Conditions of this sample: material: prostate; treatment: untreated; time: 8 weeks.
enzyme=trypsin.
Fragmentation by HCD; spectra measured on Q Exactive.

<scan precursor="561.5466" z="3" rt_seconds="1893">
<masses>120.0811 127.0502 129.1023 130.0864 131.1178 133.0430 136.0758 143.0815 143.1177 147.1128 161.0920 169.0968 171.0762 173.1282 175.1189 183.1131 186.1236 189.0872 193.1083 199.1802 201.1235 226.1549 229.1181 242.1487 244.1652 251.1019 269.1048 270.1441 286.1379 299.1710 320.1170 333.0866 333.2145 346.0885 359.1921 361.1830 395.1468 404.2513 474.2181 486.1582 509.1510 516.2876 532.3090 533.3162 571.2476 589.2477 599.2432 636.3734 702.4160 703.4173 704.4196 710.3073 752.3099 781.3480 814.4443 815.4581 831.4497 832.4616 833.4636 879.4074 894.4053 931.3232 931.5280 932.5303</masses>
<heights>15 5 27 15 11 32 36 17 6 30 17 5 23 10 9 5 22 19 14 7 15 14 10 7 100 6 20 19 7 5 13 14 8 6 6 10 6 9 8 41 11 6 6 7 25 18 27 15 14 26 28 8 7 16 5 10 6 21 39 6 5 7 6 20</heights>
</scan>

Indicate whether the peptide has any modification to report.
Yes. Mods: carbamidomethylation on C3, carbamidomethylation on C6 and deamidation on N10.

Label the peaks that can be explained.
y1 +K: 147.1128
y2 +P: 244.1652
y3 +D: 359.1921
y4 +D: 474.2181
y5 +N[+0.9840]: 589.2477
y6 +Y: 752.3099
b2 +HM: 269.1048
b4 +C[+57.0215]G: 486.1582
b5 +L: 599.2432
b8 +C[+57.0215]GD: 931.3232
y1-H2O: 129.1023
y1-NH3: 130.0864
y2-H2O: 226.1549
a5: 571.2476
internal C[+57.0215]GD: 333.0866
internal N[+0.9840]DD: 346.0885
internal DYN[+0.9840]D: 509.1510
immonium C(cam): 133.0430
immonium Y: 136.0758

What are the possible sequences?
#1 HMC[+57.0215]GLC[+57.0215]GDYN[+0.9840]DDPK	near certain, 99%

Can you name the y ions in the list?
y1, y2, y3, y4, y5 and y6.